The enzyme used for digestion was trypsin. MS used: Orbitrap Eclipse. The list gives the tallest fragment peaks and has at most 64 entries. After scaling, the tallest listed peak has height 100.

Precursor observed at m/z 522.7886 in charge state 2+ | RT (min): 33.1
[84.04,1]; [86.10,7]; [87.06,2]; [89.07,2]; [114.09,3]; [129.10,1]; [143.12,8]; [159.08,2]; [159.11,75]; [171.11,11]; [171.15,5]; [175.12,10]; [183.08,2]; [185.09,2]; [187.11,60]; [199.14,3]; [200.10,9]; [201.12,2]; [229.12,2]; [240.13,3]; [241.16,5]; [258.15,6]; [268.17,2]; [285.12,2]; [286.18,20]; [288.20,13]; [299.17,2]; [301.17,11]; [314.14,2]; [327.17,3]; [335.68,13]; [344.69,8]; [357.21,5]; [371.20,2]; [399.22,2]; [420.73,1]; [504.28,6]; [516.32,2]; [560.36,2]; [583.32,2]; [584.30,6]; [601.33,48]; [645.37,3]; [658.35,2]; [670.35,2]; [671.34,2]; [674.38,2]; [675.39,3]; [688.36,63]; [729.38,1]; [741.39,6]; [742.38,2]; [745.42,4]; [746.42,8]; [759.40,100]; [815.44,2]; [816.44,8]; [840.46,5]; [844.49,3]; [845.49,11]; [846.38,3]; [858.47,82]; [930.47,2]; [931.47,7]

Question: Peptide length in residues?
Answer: Residues: 10.

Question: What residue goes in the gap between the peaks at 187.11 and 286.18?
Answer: The step is 99.07; valine (V) has residue mass 99.07 and matches it.

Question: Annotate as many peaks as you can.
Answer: y1 +R (175.12); y2 +L (288.20); y4 +SE (504.28); y5 +P (601.33); y5^2 (301.17); y6 +S (688.36); y6^2 (344.69); y7 +A (759.40); y8 +V (858.47); b2 +SV (187.11); b3 +V (286.18); b4 +A (357.21); y5-H2O (583.32); y5-NH3 (584.30); y6-H2O (670.35); y6-NH3 (671.34); y6-H2O^2 (335.68); y7-H2O (741.39); y7-NH3 (742.38); y7-H2O^2 (371.20); y8-H2O (840.46); y8-H2O^2 (420.73); b3-H2O (268.17); a2 (159.11); internal VA-CO (143.12); internal VA (171.11); internal VV-CO (171.15); internal SP (185.09); internal VV (199.14); internal VAS-H2O (240.13); internal VAS (258.15); internal PSE (314.14); E-H2O immonium (84.04); L/I immonium (86.10)

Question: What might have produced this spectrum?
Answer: SVVASPSELR, 0.99

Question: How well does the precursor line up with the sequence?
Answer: Computed m/z 522.7878, giving +1.5 ppm error.

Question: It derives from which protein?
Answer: Uncharacterized protein (TGRH88_075150, A0A7J6K2K3), residues 67 to 76.

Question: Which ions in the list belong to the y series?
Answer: y1, y2, y4, y5, y6, y7 and y8.